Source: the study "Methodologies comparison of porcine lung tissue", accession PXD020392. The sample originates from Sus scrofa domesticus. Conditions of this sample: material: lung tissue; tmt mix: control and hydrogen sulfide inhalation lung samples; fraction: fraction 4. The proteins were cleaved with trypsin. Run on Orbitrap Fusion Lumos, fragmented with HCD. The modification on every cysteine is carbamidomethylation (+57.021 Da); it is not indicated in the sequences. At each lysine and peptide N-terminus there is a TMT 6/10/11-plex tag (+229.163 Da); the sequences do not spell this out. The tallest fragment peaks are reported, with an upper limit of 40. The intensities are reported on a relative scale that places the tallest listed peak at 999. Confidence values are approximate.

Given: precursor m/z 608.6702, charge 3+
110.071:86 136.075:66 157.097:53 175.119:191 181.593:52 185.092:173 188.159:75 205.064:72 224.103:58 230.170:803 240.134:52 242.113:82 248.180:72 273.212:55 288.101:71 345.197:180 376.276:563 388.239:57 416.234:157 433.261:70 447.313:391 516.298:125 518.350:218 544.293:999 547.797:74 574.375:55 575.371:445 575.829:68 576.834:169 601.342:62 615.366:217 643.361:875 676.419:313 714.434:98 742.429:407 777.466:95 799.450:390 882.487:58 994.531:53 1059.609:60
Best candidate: DAQVVGM[+15.9949]TTTGAAK 99%
Mods: oxidation on M7
Formula: C71[13C]8H136N18[15N]2O26S
Error: +1.3 ppm
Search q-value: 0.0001
Neutral mass: 1822.989 Da
Order not fixed by the main ion series: M7-T8
Fragment ions:
ion	m/z
internal VG	157.097
internal GM[+15.9949]	205.064
cleaved tag	230.170
b1	345.197
y1	376.276
a2	388.239
b2	416.234
y2	447.313
a3	516.298
y3	518.350
b3	544.293
y4	575.371
a4	615.366
b4	643.361
y5	676.419
a5	714.434
b5	742.429
y6	777.466
b6	799.450
b7-CH4SO	882.487